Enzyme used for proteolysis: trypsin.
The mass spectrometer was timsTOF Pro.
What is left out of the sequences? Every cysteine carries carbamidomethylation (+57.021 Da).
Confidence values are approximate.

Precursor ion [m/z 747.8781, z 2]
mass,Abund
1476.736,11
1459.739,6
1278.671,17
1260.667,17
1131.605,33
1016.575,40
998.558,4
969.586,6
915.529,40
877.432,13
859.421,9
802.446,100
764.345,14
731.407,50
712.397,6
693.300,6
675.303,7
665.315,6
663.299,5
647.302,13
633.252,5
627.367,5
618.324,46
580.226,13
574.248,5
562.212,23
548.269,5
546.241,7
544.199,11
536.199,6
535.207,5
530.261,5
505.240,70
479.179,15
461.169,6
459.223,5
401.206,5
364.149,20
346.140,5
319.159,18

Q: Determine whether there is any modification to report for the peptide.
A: No modification to report.

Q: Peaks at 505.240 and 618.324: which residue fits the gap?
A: They sit 113.084 apart, and that matches leucine or isoleucine (L/I) (residue mass 113.084).

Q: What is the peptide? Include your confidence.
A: TDFDTIALIWDGK
Confidence in the match: near certain, 99%
Alternative assignments: none found

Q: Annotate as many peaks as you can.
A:
mz,ion
802.446,y7
505.240,y4
731.407,y6
618.324,y5
915.529,y8
1016.575,y9
1131.605,y10
562.212,b5-H2O
364.149,b3
319.159,y3
1260.667,y11-H2O
1278.671,y11
479.179,b4
764.345,b7
580.226,b5
877.432,b8
859.421,b8-H2O
675.303,b6-H2O
461.169,b4-H2O
346.140,b3-H2O
998.558,y9-H2O

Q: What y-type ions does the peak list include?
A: y3, y4, y5, y6, y7, y8, y9, y10 and y11.

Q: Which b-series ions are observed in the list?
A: b3, b4, b5, b7 and b8.

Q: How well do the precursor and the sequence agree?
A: +1.0 ppm, based on a calculated m/z of 747.8774.

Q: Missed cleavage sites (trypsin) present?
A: No, none.